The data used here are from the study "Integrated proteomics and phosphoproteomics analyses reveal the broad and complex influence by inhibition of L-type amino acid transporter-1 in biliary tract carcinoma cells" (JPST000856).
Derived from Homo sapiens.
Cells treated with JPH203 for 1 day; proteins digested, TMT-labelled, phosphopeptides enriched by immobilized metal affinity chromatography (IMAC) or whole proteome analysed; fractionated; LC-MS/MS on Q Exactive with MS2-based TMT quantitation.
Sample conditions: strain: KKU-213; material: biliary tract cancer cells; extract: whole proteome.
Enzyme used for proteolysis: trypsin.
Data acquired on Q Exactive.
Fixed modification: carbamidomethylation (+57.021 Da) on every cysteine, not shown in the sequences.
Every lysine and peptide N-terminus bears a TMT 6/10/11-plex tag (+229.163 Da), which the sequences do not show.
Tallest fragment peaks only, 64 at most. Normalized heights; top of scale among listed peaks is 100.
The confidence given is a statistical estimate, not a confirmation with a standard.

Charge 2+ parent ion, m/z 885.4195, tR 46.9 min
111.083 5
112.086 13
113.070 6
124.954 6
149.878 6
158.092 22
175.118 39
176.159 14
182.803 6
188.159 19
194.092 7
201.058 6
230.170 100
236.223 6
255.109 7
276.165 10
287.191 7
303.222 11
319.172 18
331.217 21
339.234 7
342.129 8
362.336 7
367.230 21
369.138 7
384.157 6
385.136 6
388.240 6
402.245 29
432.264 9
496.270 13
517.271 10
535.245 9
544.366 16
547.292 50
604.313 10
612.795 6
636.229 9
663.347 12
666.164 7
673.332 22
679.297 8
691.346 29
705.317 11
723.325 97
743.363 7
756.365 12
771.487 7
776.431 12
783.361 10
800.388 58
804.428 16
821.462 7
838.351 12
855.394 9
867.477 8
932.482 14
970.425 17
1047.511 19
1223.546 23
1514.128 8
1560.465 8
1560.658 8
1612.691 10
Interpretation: TTDGSLQN[Deamidated]TSSEGSR (confidence 99%)
Chemical formula: C66[13C]4H117N20[15N]O32
Monoisotopic mass: 1768.8278 Da
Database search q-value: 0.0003
Protein: Isoform 1 of Fragile X messenger ribonucleoprotein 1 (FMR1, Q06787-2)
Taxon: Homo sapiens
Assigned peaks:
* 112.086 = imm. R-NH3
* 158.092 = y1-NH3
* 175.118 = y1
* 230.170 = cleaved tag
* 303.222 = a1
* 319.172 = y3
* 331.217 = b1
* 432.264 = b2
* 535.245 = y5
* 547.292 = b3
* 604.313 = b4
* 663.347 = a5
* 673.332 = b5-H2O
* 691.346 = b5
* 705.317 = y7-H2O
* 723.325 = y7
* 776.431 = a6
* 804.428 = b6
* 838.351 = y8
* 932.482 = b7
* 1047.511 = b8
* 1223.546 = y12